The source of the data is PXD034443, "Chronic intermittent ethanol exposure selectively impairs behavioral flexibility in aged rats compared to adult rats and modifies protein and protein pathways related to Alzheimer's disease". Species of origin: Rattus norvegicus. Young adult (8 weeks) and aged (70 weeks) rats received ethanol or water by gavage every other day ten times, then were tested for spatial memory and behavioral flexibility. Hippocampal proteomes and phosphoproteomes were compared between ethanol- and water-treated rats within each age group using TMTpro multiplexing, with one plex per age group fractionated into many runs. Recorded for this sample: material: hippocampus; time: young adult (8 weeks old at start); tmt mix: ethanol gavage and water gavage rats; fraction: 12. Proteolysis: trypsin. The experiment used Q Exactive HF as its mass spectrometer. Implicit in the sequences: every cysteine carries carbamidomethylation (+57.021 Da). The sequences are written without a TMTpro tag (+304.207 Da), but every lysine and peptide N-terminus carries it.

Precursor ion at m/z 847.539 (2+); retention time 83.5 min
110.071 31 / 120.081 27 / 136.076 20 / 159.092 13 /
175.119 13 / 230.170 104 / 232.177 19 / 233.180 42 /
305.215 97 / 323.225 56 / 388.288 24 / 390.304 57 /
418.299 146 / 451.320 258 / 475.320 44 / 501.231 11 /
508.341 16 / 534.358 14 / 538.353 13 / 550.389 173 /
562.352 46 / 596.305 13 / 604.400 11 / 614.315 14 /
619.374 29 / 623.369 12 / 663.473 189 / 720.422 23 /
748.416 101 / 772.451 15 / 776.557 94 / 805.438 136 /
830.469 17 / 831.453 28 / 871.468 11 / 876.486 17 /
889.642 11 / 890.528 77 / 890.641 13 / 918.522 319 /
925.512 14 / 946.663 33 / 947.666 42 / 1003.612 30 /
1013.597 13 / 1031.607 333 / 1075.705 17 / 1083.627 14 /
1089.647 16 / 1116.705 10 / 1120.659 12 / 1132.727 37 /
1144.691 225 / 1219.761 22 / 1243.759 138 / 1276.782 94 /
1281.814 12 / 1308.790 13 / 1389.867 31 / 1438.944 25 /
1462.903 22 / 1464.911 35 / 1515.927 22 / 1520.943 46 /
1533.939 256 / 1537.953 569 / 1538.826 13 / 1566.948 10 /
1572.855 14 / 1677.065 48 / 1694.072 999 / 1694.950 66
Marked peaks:
- y1, 451.320
- y2, 550.389
- y3, 663.473
- y4, 776.557
- y5, 889.642
- y6, 946.663
- y7, 1075.705
- y7^2, 538.353
- y8, 1132.727
- y9, 1219.761
- y10, 1276.782
- b1, 418.299
- b2, 475.320
- b3, 562.352
- b4, 619.374
- b5, 748.416
- b6, 805.438
- b7, 918.522
- b8, 1031.607
- b9, 1144.691
- b10, 1243.759
- b8-H2O, 1013.597
- a1, 390.304
- a3, 534.358
- a5, 720.422
- a7, 890.528
- a8, 1003.612
- precursor, 1694.072
- intact tag, 305.215
- y5 M+1, 890.641
Putative IDs:
- LGSGEGLIIVK | almost certain
PTMs: only the fixed ones | Chemical formula: C65[13C]14H138N14[15N]4O21 | Intensity explained: 68% | Cleavages seen: 10 of 10 | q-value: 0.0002 | Organism: Rattus norvegicus | Observed mass: 1693.063 Da | Stretches of unproven order: none